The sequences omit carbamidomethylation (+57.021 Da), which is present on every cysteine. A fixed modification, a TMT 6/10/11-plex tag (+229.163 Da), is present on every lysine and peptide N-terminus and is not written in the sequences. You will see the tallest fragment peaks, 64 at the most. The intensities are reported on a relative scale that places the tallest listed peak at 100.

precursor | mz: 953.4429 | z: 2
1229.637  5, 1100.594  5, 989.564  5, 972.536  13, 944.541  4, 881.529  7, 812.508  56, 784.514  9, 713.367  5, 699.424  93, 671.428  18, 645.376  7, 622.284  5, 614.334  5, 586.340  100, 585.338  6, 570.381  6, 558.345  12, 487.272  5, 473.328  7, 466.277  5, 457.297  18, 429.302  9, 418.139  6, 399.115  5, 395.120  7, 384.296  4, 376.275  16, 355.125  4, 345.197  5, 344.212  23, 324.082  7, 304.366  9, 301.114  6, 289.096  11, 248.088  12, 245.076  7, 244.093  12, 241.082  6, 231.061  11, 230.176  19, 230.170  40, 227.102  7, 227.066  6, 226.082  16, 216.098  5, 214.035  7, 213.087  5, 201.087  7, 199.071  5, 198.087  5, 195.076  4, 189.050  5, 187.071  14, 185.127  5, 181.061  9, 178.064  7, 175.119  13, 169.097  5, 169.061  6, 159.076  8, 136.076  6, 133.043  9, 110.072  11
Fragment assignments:
- b3+, 586.340
- b4+, 699.424
- b5+, 812.508
- cleaved tag, 230.170
- b1+, 344.212
- b2+, 457.297
- a4+, 671.428
- internal-EN-H2O, 226.082
- internal-EG, 187.071
- b6+, 972.536
- internal-EN, 244.093
- a3+, 558.345
- y2+, 248.088
- internal-CQ, 289.096
- y2-NH3+, 231.061
- a5+, 784.514
- a2+, 429.302
- Imm-C(cam), 133.043
- internal-EG-CO, 159.076
- internal-CQE, 418.139
- internal-EG-H2O, 169.061
- internal-NEG, 301.114
- b8+, 1229.637
- internal-EN-CO, 216.098
- b7+, 1100.594
- a6+, 944.541
Best hit: NIELICQENEGEND
Posterior probability: 99%
Molecular formula: C74[13C]4H125N20[15N]O32S
Explained intensity: 67%
Organism: Homo sapiens
Observed mass: 1904.871 Da
Residues the ladder does not order: N9-E12, N13-D14

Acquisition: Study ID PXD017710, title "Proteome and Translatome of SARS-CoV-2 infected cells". The sample was prepared from Homo sapiens. The sample: run type: fraction series; material: cells; fraction: 1. The enzyme used for digestion was trypsin. Instrument: Q Exactive HF, HCD.